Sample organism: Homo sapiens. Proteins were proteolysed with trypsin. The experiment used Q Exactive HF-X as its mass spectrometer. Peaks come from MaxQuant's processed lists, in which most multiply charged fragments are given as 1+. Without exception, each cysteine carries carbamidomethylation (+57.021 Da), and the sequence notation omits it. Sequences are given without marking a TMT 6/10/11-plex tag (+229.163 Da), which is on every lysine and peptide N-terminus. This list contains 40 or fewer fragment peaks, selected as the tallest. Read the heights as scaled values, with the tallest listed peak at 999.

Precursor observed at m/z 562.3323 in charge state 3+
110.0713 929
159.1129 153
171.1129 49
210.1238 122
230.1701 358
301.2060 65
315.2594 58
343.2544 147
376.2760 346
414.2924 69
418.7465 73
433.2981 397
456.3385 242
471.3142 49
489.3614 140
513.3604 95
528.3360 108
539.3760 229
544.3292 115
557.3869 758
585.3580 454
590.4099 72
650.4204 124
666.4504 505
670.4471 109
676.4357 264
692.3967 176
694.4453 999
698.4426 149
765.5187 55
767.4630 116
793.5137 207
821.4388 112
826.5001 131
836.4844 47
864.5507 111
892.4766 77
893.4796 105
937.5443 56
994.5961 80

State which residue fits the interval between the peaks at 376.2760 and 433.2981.
The match is glycine (G): gap 57.0221, residue mass 57.0215.

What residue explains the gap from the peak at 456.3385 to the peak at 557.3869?
The distance between the peaks is 101.0484, which fits the residue mass of threonine (T), 101.0477.

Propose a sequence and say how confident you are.
ILTHVAEMQGK (99%)

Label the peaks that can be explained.
110.0713 (Imm-H) | 171.1129 (VA internal) | 230.1701 (tag ion) | 315.2594 (a1) | 343.2544 (b1) | 376.2760 (y1) | 433.2981 (y2) | 456.3385 (b2) | 539.3760 (b3-H2O) | 544.3292 (y3-NH3) | 557.3869 (b3) | 666.4504 (a4) | 676.4357 (b4-H2O) | 692.3967 (y4) | 694.4453 (b4) | 765.5187 (a5) | 793.5137 (b5) | 821.4388 (y5) | 864.5507 (b6) | 892.4766 (y6)

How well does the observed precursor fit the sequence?
The m/z calculates to 562.3322, so the error is +0.2 ppm.